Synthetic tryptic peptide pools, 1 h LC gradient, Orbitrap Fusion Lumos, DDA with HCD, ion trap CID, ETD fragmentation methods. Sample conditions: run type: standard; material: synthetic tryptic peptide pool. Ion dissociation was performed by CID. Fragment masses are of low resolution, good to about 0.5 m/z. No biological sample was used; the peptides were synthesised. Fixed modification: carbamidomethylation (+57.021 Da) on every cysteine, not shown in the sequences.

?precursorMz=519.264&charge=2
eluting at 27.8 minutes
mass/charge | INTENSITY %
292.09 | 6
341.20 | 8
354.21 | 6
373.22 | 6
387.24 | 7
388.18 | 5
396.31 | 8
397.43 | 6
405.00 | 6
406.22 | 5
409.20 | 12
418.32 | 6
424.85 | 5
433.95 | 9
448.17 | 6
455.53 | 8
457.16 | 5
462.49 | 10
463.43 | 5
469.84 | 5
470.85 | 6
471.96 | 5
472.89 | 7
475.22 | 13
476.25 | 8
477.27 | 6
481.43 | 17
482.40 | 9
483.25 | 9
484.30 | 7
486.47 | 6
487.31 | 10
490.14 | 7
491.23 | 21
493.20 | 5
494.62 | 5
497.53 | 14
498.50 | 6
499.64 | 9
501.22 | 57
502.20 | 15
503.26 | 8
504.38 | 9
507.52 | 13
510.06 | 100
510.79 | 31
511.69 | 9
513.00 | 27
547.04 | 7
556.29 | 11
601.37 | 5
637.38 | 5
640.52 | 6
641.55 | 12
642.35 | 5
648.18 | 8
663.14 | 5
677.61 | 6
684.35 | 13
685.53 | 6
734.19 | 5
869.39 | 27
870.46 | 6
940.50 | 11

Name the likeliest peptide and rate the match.
PAGQQFSFR - 99%

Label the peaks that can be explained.
b4 354.21; y3 409.20; precursor-H2O++ 510.06; y4 556.29; y5 684.35; y5 iso1 685.53; y7 869.39; y7 iso1 870.46; y8 940.50

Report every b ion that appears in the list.
b4.

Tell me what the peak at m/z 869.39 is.
m/z 869.39 = y7; the last 7 residues (GQQFSFR), charge 1+.

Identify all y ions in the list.
y3, y4, y5, y7 and y8.